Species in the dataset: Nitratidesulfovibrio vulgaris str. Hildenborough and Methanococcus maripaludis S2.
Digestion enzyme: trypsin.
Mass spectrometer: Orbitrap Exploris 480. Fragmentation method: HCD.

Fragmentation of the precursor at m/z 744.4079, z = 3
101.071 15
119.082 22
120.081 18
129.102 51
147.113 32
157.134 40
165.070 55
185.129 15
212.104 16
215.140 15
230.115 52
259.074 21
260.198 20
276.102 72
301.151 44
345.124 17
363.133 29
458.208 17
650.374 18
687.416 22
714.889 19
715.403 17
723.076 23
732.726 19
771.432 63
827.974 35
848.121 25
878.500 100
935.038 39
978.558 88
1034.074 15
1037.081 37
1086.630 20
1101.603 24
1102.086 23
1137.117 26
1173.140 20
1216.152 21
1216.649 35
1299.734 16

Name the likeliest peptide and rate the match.
M[Oxidation]QSITILENVDDIRDVLLK (prob. 99%)

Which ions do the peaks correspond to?
101.071,imm(Q)
129.102,y1-18
147.113,y1
212.104,b2-64
215.140,internal-IT
259.074,b2-17
260.198,y2
276.102,b2
345.124,b3-18
363.133,b3
458.208,b4-18
650.374,y11^2+
714.889,y12^2+
723.076,parent-64^3+
771.432,y13^2+
827.974,y14^2+
878.500,y15^2+
935.038,y16^2+
978.558,y17^2+
1034.074,y18-17^2+
1086.630,y9
1299.734,y11